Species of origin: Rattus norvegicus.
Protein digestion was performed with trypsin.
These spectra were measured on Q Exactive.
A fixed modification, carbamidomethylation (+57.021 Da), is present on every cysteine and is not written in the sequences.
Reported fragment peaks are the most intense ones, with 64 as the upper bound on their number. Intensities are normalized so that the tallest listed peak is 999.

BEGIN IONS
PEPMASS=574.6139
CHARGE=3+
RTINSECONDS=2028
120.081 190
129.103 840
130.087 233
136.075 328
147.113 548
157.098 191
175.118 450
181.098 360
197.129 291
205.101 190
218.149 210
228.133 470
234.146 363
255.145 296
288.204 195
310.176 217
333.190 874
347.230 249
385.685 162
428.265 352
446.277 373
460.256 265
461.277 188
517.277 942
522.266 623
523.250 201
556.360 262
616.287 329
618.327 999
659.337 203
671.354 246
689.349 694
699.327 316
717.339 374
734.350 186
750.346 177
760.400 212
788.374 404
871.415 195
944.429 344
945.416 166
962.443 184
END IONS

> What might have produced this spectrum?
KGSDEVTASSAATGTSPR (confidence 99%)

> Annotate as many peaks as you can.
{"y6": 618.327, "y5": 517.277, "y7": 689.349, "y1": 175.118, "b8": 788.374, "b7": 717.339, "b10-H2O": 944.429, "b6": 616.287, "b7-H2O": 699.327, "b3-H2O": 255.145, "y4": 460.256, "y7-H2O": 671.354, "y8": 760.400, "b10": 962.443, "b10-NH3": 945.416, "b8-H2O++": 385.685}

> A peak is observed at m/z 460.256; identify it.
The identity of the m/z 460.256 peak is y4: the last 4 residues (TSPR), charge 1+.

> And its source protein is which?
Calpastatin (Cast, P27321), residues 42 to 59.